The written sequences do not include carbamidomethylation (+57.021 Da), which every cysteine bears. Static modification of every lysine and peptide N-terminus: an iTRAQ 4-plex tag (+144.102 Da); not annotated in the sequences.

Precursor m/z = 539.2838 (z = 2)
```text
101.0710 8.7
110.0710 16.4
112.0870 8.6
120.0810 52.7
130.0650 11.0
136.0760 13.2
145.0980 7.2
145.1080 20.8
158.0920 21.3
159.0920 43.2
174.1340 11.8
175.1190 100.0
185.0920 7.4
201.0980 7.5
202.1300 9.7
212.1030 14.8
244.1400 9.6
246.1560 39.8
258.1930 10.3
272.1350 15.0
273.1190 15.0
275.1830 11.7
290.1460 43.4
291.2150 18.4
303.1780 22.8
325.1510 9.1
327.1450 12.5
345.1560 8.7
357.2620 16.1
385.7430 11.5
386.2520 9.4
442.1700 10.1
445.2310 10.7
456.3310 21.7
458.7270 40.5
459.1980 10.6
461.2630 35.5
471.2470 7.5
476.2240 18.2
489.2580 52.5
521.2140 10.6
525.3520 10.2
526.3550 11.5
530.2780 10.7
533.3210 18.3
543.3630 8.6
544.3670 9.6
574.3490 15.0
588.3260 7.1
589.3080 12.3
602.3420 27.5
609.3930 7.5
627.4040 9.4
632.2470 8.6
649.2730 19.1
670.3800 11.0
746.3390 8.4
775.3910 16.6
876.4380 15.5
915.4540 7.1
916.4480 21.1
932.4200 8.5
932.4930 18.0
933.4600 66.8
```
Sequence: GTWIWN(deam)R (secure, 99%)
Modifications: deamidation on N6; Chemical formula: C48[13C]3H72N13[15N]O12; Matched intensity: 46%; Bonds covered: 6 of 6; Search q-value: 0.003; Source protein: Flavin-containing monooxygenase (Gm4846, B2RWH8); Taxon: Mus musculus; Neutral mass: 1076.553 Da
Peak assignments:
| m/z | ion |
|---|---|
| 175.12 | y1 |
| 290.15 | y2 |
| 476.22 | y3 |
| 589.31 | y4 |
| 775.39 | y5 |
| 876.44 | y6 |
| 202.13 | b1 |
| 303.18 | b2 |
| 489.26 | b3 |
| 602.34 | b4 |
| 158.09 | y1-NH3 |
| 272.14 | y2-H2O |
| 273.12 | y2-NH3 |
| 459.20 | y3-NH3 |
| 471.25 | b3-H2O |
| 174.13 | a1 |
| 275.18 | a2 |
| 461.26 | a3 |
| 574.35 | a4 |
| 530.28 | precursor-H2O++ |
| 112.09 | immonium R-NH3 |
| 159.09 | immonium W |
| 145.11 | intact tag |

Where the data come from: Sample species: Mus musculus. Sample conditions: material: sperm; itraq mix: Cmtm4 knockout and wild type. Proteolysis: trypsin. What were the spectra measured on? Q Exactive.